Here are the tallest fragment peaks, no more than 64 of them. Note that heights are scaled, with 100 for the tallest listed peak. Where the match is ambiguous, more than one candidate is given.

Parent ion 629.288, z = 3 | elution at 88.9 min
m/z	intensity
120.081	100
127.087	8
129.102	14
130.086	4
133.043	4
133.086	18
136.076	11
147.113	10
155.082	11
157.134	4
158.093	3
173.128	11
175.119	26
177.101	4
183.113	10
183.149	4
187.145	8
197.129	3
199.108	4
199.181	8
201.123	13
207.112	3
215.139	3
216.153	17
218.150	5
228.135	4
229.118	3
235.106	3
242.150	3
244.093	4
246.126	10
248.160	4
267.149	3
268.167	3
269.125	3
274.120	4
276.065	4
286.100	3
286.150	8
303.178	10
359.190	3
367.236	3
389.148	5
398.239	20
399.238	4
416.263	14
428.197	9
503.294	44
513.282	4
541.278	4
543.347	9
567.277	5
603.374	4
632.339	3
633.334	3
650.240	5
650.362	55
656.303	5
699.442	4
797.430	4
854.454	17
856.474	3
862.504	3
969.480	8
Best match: GPLC(cam)IDC(cam)TDGFFSLQR [0.99]
Mods: carbamidomethylation on C4 and carbamidomethylation on C7
Elemental formula: C81H124N22O26S2
Precursor neutral mass: 1884.842 Da
Fragment ions: 175.119 is y1, 303.178 is y2, 416.263 is y3, 503.294 is y4, 650.362 is y5, 797.430 is y6, 854.454 is y7, 969.480 is y8, 155.082 is b2, 268.167 is b3, 428.197 is b4, 541.278 is b5, 656.303 is b6, 158.093 is y1-NH3, 286.150 is y2-NH3, 399.238 is y3-NH3, 633.334 is y5-NH3, 127.087 is a2, 513.282 is a5, 173.128 is int. SL-CO, 183.113 is int. SL-H2O, 201.123 is int. SL, 207.112 is int. FS-CO, 229.118 is int. ID, 235.106 is int. FS, 242.150 is int. LQ, 246.126 is int. LC(cam)-CO, 274.120 is int. LC(cam), 276.065 is int. DC(cam), 389.148 is int. C(cam)ID, 120.081 is imm. F, 133.043 is imm. C(cam)

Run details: The sample derives from Mus musculus. Recorded for this sample: material: prostate; treatment: untreated; time: 8 weeks. The proteins were cleaved with trypsin. MS/MS on Q Exactive, fragmentation by HCD.